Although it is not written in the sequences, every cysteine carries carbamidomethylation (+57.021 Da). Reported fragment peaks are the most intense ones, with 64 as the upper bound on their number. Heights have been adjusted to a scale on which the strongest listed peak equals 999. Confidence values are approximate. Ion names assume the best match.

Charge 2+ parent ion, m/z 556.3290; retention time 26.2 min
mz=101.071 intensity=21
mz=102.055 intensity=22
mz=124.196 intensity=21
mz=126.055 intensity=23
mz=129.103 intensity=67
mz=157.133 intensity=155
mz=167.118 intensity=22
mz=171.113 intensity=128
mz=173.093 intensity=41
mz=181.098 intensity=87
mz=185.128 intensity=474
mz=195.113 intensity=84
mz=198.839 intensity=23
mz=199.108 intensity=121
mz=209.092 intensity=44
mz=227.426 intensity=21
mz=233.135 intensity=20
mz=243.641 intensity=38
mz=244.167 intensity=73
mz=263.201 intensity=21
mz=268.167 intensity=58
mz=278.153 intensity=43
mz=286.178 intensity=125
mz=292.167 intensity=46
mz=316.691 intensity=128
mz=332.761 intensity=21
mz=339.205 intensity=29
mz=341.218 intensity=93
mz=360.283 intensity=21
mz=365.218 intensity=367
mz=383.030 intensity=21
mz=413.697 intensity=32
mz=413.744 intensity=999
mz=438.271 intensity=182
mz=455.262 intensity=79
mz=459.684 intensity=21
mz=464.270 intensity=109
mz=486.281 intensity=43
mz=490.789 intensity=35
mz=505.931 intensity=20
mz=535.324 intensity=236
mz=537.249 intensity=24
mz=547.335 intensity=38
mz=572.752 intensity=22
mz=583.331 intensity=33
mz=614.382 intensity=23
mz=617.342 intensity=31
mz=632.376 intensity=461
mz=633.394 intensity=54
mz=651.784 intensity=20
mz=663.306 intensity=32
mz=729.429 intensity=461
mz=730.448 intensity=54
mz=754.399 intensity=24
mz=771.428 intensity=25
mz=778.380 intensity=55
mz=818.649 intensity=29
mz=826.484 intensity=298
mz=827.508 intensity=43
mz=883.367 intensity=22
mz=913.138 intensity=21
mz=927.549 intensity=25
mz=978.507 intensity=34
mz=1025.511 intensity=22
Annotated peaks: 244.167 is y2 | 341.218 is y3 | 438.271 is y4 | 535.324 is y5 | 268.167 is y5++ | 632.376 is y6 | 316.691 is y6++ | 729.429 is y7 | 365.218 is y7++ | 826.484 is y8 | 413.744 is y8++ | 464.270 is y9++ | 185.128 is b2 | 286.178 is b3 | 129.103 is y1-H2O | 455.262 is y9-H2O++ | 167.118 is b2-H2O | 157.133 is a2 | 171.113 is internal-TP-CO | 173.093 is internal-AT | 181.098 is internal-TP-H2O | 195.113 is internal-PP | 199.108 is internal-TP | 292.167 is internal-PPP
First choice: IATPPPPPPPK (0.99)
Mods: none | Elemental formula: C54H86N12O13 | Monoisotopic mass: 1110.6437 Da | Precursor mass error: -0.3 ppm | Cleavages seen: 8 of 10 | Taxon: Homo sapiens

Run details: The sample is from Homo sapiens. Tandem mass spectra were obtained by HCD.